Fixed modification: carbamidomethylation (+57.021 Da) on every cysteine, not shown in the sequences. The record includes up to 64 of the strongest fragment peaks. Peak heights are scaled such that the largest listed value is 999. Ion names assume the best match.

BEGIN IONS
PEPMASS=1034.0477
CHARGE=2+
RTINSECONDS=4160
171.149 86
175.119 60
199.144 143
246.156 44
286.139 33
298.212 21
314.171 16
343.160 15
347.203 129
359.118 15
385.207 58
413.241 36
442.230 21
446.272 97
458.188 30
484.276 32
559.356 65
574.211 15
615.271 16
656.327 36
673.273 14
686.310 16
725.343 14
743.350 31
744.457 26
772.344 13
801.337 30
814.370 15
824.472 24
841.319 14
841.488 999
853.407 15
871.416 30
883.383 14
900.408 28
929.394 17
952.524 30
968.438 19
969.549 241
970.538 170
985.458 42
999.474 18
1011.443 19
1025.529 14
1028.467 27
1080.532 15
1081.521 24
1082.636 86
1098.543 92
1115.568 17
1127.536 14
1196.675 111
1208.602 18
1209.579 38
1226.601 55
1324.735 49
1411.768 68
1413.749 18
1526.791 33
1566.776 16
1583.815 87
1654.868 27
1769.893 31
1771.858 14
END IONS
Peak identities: 175.119: y1 | 246.156: y2 | 347.203: y3 | 446.272: y4 | 559.356: y5 | 841.488: y8 | 969.549: y9 | 1082.636: y10 | 1196.675: y11 | 1324.735: y12 | 1411.768: y13 | 1526.791: y14 | 1583.815: y15 | 1769.893: y17 | 199.144: b2 | 298.212: b3 | 413.241: b4 | 484.276: b5 | 656.327: b7 | 743.350: b8 | 871.416: b9 | 985.458: b10 | 1098.543: b11 | 1226.601: b12 | 952.524: y9-NH3 | 1566.776: y15-NH3 | 725.343: b8-H2O | 853.407: b9-H2O | 968.438: b10-NH3 | 1080.532: b11-H2O | 1081.521: b11-NH3 | 1208.602: b12-H2O | 1209.579: b12-NH3 | 171.149: a2 | 1025.529: prec-NH3++ | 286.139: int VDA | 314.171: int VVD | 343.160: int VDAG | 359.118: int DAGD | 385.207: int VVDA
Suggested sequence: VVVDAGDSQNLQPGQIVTAR - near certain
PTMs: none
Molecular formula: C87H147N27O31
Calculated monoisotopic mass: 2066.0756 Da
Mass error: +2.5 ppm
Cleavages seen: 16 of 19
Source protein: DNA-directed RNA polymerase subunit beta' (rpoC, A0A139L2T7)
Position in protein: 1289-1308
Species: Bacteroides intestinalis

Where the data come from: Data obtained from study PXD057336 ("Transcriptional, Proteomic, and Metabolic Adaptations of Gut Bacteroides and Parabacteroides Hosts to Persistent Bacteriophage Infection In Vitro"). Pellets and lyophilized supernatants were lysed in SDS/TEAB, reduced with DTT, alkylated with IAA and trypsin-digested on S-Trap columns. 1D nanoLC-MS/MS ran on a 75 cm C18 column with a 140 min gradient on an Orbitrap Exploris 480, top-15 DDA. Enzyme: trypsin. Acquisition: HCD on Orbitrap Exploris 480.